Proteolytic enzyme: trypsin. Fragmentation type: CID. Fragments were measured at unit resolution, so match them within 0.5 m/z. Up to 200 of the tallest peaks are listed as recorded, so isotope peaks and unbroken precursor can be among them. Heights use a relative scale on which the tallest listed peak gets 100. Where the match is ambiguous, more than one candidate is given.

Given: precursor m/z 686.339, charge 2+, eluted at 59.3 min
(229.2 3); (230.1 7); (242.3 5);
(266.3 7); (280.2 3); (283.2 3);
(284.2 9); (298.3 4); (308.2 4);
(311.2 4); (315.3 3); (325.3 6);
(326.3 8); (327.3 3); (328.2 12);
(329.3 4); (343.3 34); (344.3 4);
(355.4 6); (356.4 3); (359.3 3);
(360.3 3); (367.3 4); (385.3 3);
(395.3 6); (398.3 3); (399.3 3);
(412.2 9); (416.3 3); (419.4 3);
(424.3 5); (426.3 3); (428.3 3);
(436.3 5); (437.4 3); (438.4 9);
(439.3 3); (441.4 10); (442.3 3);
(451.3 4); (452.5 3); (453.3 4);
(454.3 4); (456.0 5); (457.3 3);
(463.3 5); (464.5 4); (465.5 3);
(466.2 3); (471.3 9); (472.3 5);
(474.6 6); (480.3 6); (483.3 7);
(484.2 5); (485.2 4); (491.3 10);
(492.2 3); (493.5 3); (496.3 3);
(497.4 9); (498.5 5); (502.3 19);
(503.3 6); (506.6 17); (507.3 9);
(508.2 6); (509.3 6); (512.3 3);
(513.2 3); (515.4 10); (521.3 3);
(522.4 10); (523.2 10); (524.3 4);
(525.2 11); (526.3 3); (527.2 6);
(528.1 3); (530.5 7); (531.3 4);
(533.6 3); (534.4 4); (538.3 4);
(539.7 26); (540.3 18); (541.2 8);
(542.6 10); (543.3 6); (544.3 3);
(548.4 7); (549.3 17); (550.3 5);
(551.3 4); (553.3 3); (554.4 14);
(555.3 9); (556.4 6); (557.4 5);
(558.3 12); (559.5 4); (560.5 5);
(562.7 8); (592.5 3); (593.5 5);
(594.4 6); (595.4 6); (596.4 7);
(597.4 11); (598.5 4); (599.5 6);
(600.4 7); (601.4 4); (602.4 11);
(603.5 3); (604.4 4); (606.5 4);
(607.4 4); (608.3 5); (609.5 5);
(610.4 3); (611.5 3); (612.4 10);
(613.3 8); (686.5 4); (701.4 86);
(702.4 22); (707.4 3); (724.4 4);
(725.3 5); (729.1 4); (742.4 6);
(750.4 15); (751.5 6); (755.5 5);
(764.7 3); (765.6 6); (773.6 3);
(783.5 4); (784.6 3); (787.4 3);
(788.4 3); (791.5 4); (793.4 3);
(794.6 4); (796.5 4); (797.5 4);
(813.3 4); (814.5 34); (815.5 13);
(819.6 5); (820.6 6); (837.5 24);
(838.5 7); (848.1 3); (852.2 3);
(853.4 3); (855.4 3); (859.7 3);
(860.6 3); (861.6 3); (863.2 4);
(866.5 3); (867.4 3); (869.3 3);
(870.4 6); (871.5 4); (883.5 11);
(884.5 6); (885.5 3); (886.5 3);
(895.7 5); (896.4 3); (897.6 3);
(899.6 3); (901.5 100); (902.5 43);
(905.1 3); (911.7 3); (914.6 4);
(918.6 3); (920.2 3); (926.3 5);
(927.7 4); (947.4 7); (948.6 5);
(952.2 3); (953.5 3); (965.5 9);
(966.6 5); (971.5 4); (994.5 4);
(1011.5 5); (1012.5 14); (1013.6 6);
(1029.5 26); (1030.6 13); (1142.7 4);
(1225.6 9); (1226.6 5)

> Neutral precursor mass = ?
The m/z less the proton mass (1.00728), all multiplied by 2, is 1370.663 Da.

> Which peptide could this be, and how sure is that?
NDLQSIAQM[+15.9949]AHK - 99%

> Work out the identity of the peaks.
230.1 = b2; 284.2 = y2; 315.3 = a3; 326.3 = b3-17; 343.3 = b3; 453.3 = b4-18; 471.3 = b4; 502.3 = y4; 503.3 = y4 iso1; 515.4 = y9(2+); 540.3 = b5-18; 558.3 = b5; 612.4 = y5-18; 701.4 = y6; 702.4 = y6 iso1; 724.4 = b7-18; 725.3 = b7-17; 814.5 = y7; 815.5 = y7 iso1; 870.4 = b8; 883.5 = y8-18; 901.5 = y8; 902.5 = y8 iso1; 1011.5 = y9-18; 1012.5 = y9-17; 1013.6 = y9-17 iso1; 1029.5 = y9; 1030.6 = y9 iso1; 1142.7 = y10; 1225.6 = b11; 1226.6 = b11 iso1

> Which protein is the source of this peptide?
Hpt domain-containing protein (B9G79_16815, A0A1Z3NCA6, Bdellovibrio bacteriovorus), residues 39 to 50.

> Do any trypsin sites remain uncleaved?
It has none.

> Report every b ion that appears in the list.
b2, b3, b4, b5, b8 and b11.

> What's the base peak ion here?
At m/z 901.5: y8, corresponding to the last 8 residues (SIAQMAHK), charge 1+.